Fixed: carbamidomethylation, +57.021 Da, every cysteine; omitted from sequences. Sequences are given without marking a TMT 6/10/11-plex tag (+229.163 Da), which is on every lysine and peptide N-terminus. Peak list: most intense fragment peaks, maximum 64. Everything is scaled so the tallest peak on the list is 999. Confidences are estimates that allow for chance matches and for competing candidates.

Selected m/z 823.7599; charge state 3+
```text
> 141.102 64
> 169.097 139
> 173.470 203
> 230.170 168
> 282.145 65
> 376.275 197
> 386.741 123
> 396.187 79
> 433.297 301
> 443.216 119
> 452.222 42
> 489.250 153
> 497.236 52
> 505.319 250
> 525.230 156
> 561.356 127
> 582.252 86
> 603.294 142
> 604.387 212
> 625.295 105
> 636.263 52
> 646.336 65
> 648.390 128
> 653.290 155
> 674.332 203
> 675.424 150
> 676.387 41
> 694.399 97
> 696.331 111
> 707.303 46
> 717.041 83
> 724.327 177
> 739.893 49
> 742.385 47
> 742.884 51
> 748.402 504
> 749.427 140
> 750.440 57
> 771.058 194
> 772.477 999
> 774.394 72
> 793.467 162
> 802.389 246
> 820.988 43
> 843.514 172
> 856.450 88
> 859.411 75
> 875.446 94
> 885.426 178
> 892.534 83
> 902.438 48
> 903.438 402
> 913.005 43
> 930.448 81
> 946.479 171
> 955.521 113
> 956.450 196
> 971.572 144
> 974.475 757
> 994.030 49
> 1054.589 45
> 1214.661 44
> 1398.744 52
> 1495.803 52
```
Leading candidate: SGDNAQTAPPSNEGAAPAVEK [99%]
Modified residues: only the fixed ones
Error: +1.2 ppm
Explained intensity: 65%
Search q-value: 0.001
Protein match: PWWP domain-containing protein (CTHT_0009460, G0S0B8)
Residues: 2-22
Neutral mass: 2468.258 Da
Stretches of unproven order: S1-D3, P10-S11, N12-E13, G14-A15
Fragment ions:
```text
> 141.102 64 = internal AP-CO
> 169.097 139 = internal AP
> 173.470 203 = n/a
> 230.170 168 = cleaved tag
> 282.145 65 = internal PPS
> 376.275 197 = y1
> 386.741 123 = y5^2
> 396.187 79 = internal PPSN
> 433.297 301 = n/a
> 443.216 119 = n/a
> 452.222 42 = n/a
> 489.250 153 = b3
> 497.236 52 = n/a
> 505.319 250 = y2
> 525.230 156 = internal PPSNE
> 561.356 127 = n/a
> 582.252 86 = internal PPSNEG
> 603.294 142 = b4
> 604.387 212 = y3
> 625.295 105 = n/a
> 636.263 52 = n/a
> 646.336 65 = a5
> 648.390 128 = n/a
> 653.290 155 = n/a
> 674.332 203 = b5
> 675.424 150 = y4
> 676.387 41 = n/a
> 694.399 97 = n/a
> 696.331 111 = n/a
> 707.303 46 = n/a
> 717.041 83 = n/a
> 724.327 177 = n/a
> 739.893 49 = y13-NH3^2
> 742.385 47 = n/a
> 742.884 51 = n/a
> 748.402 504 = y13^2
> 749.427 140 = n/a
> 750.440 57 = n/a
> 771.058 194 = n/a
> 772.477 999 = y5
> 774.394 72 = a6
> 793.467 162 = n/a
> 802.389 246 = b6
> 820.988 43 = n/a
> 843.514 172 = y6
> 856.450 88 = n/a
> 859.411 75 = n/a
> 875.446 94 = a7
> 885.426 178 = b7-H2O
> 892.534 83 = n/a
> 902.438 48 = n/a
> 903.438 402 = b7
> 913.005 43 = n/a
> 930.448 81 = n/a
> 946.479 171 = a8
> 955.521 113 = n/a
> 956.450 196 = n/a
> 971.572 144 = y8
> 974.475 757 = b8
> 994.030 49 = n/a
> 1054.589 45 = n/a
> 1214.661 44 = y10
> 1398.744 52 = y12
> 1495.803 52 = y13
```

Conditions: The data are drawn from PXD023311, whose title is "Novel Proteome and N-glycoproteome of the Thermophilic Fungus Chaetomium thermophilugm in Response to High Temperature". The sample was prepared from Thermochaetoides thermophila. Experimental condition: strain: CGMCC 3.17990; material: mycelium; medium: CCM medium; time: 3 days growth; temperature: 30, 50 and 55 °C mixed in one TMT set; fraction: 2. The protease used was trypsin. Spectra from Q Exactive Plus, fragmentation method HCD.